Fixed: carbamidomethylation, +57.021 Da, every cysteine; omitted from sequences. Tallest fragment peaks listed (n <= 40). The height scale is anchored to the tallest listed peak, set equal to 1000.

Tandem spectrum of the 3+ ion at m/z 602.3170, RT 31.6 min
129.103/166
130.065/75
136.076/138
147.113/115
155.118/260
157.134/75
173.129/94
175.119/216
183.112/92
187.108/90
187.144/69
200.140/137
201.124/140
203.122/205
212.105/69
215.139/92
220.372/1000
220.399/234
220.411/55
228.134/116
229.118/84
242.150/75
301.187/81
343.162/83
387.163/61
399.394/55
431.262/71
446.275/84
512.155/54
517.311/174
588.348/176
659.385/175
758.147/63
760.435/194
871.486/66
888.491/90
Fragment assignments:
- y1 +R, 175.119
- y4 +ATV, 446.275
- y5 +A, 517.311
- y6 +A, 588.348
- y7 +A, 659.385
- y8 +T, 760.435
- y9 +Q, 888.491
- a2, 203.122
Best hit: VMTGGAWTLQTAAAATVR, probable, 90%
PTMs: none; Formula: C78H129N23O24S; Theoretical neutral mass: 1803.9302 Da; Mass error: -0.5 ppm; From protein: Ribosomal protein L37a (BN1205_007590, A0A0F7VBJ8); Organism: Toxoplasma gondii; Order taken from the database: V1-L9, A15-V17

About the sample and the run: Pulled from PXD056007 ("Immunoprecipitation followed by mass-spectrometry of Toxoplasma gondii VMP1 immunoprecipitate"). The sample was prepared from Toxoplasma gondii RH. The sample: strain: RH TIR1; material: tachyzoites grown in human foreskin fibroblasts; genotype: VMP1 auxin-inducible degron, HA-tagged; treatment: no auxin (IAA); time: 48 h post-infection; extract: anti-HA immunoprecipitate. Digestion was done with trypsin. Fragmentation was carried out by HCD, with Q Exactive HF as the instrument.